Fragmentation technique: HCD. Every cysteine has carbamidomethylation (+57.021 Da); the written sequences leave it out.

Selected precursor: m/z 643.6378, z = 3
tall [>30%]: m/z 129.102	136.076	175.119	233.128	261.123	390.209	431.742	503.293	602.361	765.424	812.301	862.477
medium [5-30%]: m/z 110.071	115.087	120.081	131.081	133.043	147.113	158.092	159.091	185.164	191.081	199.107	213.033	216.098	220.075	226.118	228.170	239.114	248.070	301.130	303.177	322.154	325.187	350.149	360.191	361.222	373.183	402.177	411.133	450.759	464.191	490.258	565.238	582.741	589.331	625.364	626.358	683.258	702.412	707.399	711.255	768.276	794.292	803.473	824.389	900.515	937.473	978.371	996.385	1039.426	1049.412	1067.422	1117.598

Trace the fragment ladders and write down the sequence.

With m/z 643.6378 and charge 3+, the precursor has a neutral mass of 1927.892 Da.

With water plus a proton (19.018) as the starting point, the y ladder from the C-terminus reads:
y1 175.119: +156.101 = R
y2 303.177: +128.058 = Q
y3 390.209: +87.032 = S
y4 503.293: +113.084 = L/I
y5 602.361: +99.068 = V
y6 765.424: +163.063 = Y
y7 862.477: +97.053 = P
y ion 1117.598: +255.121 = a stretch of undetermined residues
Last y ion to whole peptide (MH+): 811.30 = a stretch of undetermined residues

The b ions, taken from the N-terminus, build up from a proton (1.007):
b2 248.070: +247.063 = a mass that would fit C(+57.02) + S
b3 411.133: +163.063 = Y
b5 711.255: +300.122 = a mass that would fit H + Y, or N + W
b6 812.301: +101.046 = T
b8 996.385: +184.084 = a mass that would fit P + S
b9 1067.422: +71.037 = A

From these steps alone: [247.063 Da]Y[300.122 Da]T[184.084 Da]APYVLSQR. Any L could be I.

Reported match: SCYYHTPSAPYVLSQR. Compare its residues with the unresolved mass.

SC[Carbamidomethyl] weighs 247.063, for the gap of 247.063.
YH weighs 300.122, for the gap of 300.122.
PS weighs 184.085, for the gap of 184.084.
Calculated mass 1927.889 Da; observed 1927.892 Da.

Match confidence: 99%
Fragment ions: 602.361 is y5+ | 503.293 is y4+ | 862.477 is y7+ | 233.128 is int PY-CO | 765.424 is y6+ | 136.076 is immonium Y | 390.209 is y3+ | 261.123 is int PY | 431.742 is y7++ | 812.301 is b6+ | 175.119 is y1+ | 248.070 is b2+ | 1067.422 is b9+ | 110.071 is immonium H | 360.191 is int PYV | 1049.412 is b9-H2O+ | 239.114 is int HT | 1117.598 is y10+ | 711.255 is b5+ | 565.238 is int YYHT | 133.043 is immonium C(cam) | 794.292 is b6-H2O+ | 220.075 is a2+ | 978.371 is b8-H2O+ | 464.191 is int YYH | 411.133 is b3+ | 996.385 is b8+ | 683.258 is a5+ | 303.177 is y2+ | 373.183 is y3-NH3+ | 158.092 is y1-NH3+ | 199.107 is int TP | 301.130 is int YH | 402.177 is int YHT | 582.741 is b10++ | 216.098 is int SQ | 1039.426 is a9+